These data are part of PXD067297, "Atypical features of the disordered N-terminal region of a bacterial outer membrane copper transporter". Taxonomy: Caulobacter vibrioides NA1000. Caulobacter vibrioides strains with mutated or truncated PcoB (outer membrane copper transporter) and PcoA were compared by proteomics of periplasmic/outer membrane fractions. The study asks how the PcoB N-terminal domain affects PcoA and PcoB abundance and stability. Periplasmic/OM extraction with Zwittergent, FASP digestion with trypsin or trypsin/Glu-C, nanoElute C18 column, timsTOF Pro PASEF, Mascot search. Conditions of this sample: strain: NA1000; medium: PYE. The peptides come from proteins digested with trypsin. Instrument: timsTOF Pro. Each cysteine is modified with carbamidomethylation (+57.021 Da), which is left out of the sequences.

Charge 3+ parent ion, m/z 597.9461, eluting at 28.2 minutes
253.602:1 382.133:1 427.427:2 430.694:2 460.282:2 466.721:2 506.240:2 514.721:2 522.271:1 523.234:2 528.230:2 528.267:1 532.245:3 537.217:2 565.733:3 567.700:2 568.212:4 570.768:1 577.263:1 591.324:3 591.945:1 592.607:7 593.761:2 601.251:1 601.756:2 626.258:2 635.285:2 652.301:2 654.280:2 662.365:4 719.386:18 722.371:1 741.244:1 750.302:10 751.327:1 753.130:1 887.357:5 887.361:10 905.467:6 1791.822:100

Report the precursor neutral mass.
1790.816 Da, obtained as 3 × (m/z − 1.00728).

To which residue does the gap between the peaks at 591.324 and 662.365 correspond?
The separation is 71.041, consistent with alanine (A) at residue mass 71.037.

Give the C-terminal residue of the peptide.
Arginine (R).

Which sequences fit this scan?
RYADEDHWGAMTALR
Certainty: 99%

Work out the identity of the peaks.
- 1791.822: p
- 719.386: y7
- 750.302: b6
- 887.361: b7
- 905.467: y8
- 662.365: y6
- 568.212: internal EDHW
- 591.324: y5
- 565.733: b9²⁺
- 635.285: b5
- 537.217: b8²⁺
- 506.240: b4
- 460.282: y4
- 601.756: b10²⁺ iso1
- 601.251: b10²⁺
- 570.768: y10-NH3²⁺
- 382.133: internal EDH
- 591.945: p-H2O³⁺

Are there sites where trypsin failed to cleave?
n = 1; after R1.

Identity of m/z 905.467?
m/z: 905.467 | Ion: y8 | Description: the last 8 residues (WGAMTALR), charge 1+

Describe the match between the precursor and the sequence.
Since the calculated m/z is 597.9459, the error works out to +0.3 ppm.